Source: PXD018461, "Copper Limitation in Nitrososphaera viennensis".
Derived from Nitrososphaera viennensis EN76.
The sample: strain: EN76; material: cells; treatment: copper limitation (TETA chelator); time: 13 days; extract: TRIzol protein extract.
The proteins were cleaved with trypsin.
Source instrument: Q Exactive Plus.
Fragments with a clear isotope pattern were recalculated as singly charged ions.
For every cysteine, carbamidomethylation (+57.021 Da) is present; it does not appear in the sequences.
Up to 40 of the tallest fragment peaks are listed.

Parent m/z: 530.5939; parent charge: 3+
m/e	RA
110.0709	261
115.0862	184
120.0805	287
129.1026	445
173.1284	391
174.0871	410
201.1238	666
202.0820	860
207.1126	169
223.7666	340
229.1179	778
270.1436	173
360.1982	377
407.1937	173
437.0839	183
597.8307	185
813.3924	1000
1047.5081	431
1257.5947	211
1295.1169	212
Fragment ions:
| m/z | ion |
|---|---|
| 110.0709 | Imm-H |
| 120.0805 | Imm-F |
| 173.1284 | int(SL-CO) |
| 174.0871 | a2 |
| 201.1238 | int(SL) |
| 202.0820 | b2 |
| 229.1179 | int(LD) |
| 360.1982 | y4 |
| 407.1937 | y9++ |
| 813.3924 | y9 |
| 1047.5081 | y11 |
| 1257.5947 | y13-H2O |
Top candidate: NSLDLSFGSTAHGAGR, 90%
Modified residues: none; Formula: C66H104N22O24; Theoretical neutral mass: 1588.7594 Da; Precursor mass error: +0.3 ppm; Explained intensity: 76%; Protein: tRNA-splicing ligase RtcB (rtcB, A0A060HJR9); Location: 402-417; Protein's organism: Nitrososphaera viennensis; Precursor neutral mass: 1588.760 Da; Stretches of unproven order: N1-S2, L3-L5, S6-F7, G8-H12, G13-R16